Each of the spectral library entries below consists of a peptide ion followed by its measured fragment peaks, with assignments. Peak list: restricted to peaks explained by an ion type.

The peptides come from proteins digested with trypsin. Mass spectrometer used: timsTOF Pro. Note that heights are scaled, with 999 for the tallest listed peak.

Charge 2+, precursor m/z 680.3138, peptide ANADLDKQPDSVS
372.158	218	b4
399.188	177	internal PDSV
504.226	687	y5
600.258	227	b6
619.287	445	b12-NH3++
838.392	417	b8-H2O
856.412	972	b8
875.409	582	y8
1068.499	280	b10
1103.517	647	y10
1138.519	356	b11-NH3
1155.531	999	b11
1174.555	358	y11
Estimated confidence: strong, 90%

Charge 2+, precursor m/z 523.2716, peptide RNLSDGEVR
274.184	26	y2
460.248	54	y4
514.759	66	p-NH3++
569.270	12	b5-NH3
586.292	55	b5
643.312	20	b6
662.300	19	y6
744.363	26	a7
755.328	33	b7-NH3
772.354	130	b7
775.391	16	y7
871.426	17	b8
889.431	39	y8
1045.534	999	p
Estimated confidence: very strong, 99%